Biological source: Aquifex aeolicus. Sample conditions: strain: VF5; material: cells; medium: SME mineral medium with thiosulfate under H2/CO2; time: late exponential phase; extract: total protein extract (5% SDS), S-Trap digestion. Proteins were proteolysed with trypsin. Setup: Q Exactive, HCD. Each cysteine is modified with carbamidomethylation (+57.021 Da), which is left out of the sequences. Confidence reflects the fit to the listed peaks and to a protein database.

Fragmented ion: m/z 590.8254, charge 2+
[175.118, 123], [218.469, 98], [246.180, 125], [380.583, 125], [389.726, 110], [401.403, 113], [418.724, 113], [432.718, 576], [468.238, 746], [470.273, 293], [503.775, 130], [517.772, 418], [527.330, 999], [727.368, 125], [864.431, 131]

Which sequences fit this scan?
RVVDQEHAVK, 99%

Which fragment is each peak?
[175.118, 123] ?, [218.469, 98] ?, [246.180, 125] y2+, [380.583, 125] ?, [389.726, 110] ?, [401.403, 113] ?, [418.724, 113] ?, [432.718, 576] b7++, [468.238, 746] b8++, [470.273, 293] b4+, [503.775, 130] ?, [517.772, 418] b9++, [527.330, 999] ?, [727.368, 125] b6+, [864.431, 131] b7+

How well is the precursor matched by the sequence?
The deviation from the calculated m/z of 590.8253 is +0.2 ppm.

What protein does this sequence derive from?
Chaperone protein ClpB (clpB, O67588), residues 690 to 699.